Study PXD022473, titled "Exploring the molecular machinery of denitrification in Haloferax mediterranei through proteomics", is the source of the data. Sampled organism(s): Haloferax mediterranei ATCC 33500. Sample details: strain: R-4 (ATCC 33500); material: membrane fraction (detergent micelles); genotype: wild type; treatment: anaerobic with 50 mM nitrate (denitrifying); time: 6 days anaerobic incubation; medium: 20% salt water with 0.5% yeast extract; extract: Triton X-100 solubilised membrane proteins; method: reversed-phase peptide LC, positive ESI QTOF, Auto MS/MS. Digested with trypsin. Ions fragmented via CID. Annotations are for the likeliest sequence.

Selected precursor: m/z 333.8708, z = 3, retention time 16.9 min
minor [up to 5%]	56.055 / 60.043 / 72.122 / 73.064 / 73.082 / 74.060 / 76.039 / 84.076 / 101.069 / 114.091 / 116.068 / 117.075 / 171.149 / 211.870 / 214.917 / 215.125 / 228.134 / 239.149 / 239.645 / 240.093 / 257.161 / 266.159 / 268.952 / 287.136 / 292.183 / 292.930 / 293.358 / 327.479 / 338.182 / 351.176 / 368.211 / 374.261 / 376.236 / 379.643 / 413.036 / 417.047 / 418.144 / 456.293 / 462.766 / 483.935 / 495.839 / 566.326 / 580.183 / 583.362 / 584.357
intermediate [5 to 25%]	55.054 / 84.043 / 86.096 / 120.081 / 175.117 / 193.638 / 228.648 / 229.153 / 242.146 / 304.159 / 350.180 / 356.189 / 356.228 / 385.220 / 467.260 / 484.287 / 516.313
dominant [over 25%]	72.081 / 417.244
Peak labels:
mz,ion
175.12,y1
304.16,y2
417.24,y3
516.31,y4
257.16,b2
385.22,b3
484.29,b4
583.36,b5
292.18,b5++
287.14,y2-NH3
239.15,b2-H2O
120.08,b2-H2O++
467.26,b4-NH3
566.33,b5-NH3
456.29,a4
228.13,int. QV
72.08,Imm-V
84.04,Imm-E-H2O
86.10,Imm-L/I
101.07,Imm-Q
Possible sequences:
* KQQVVIER: very strong, 99%
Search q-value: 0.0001